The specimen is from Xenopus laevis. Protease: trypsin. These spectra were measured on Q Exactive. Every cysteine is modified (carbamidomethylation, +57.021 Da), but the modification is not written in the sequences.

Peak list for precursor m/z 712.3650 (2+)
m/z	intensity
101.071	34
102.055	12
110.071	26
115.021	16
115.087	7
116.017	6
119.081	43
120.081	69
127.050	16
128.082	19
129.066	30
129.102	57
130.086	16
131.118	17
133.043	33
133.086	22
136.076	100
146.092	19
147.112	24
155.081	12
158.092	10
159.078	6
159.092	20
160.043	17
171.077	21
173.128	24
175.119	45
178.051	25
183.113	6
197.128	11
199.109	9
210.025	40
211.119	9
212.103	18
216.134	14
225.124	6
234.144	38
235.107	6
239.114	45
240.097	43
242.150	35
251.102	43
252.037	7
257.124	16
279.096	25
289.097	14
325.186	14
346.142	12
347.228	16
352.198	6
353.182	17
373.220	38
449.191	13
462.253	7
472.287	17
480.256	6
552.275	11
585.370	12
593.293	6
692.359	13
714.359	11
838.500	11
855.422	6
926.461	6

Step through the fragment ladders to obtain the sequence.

The neutral mass is 1422.715 Da for the 2+ precursor at m/z 712.3650.

Start at 19.018 (water plus a proton) and follow the y series from the C-terminus:
y1 147.112: +128.094 = K
y2 234.144: +87.032 = S
y3 347.228: +113.084 = L/I
y4 462.253: +115.025 = D
y5 593.293: +131.040 = M
y6 692.359: +99.066 = V
y7 855.422: +163.063 = Y
y8 926.461: +71.039 = A
The last y ion falls 497.26 short of MH+, which corresponds to a gap, left open

Putting the steps together: [497.26]AYVMDLSK. This is not a full sequence. Read L as L or I.

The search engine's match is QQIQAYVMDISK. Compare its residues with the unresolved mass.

The gap of 497.26 is QQIQ, calculated 497.260.
The whole peptide comes to 1422.718 Da, against 1422.715 measured.

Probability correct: 99%
Matched peaks: y1 = 147.112, y2 = 234.144, y3 = 347.228, y4 = 462.253, y5 = 593.293, y6 = 692.359, y7 = 855.422, y8 = 926.461, b2 = 257.124, y1-H2O = 129.102, y1-NH3 = 130.086, y2-H2O = 216.134, b2-H2O = 239.114, b2-NH3 = 240.097, b3-H2O = 352.198, b3-NH3 = 353.182, b4-H2O = 480.256, b5-NH3 = 552.275, b6-H2O = 714.359, a1 = 101.071, internal VMD = 346.142, immonium Y = 136.076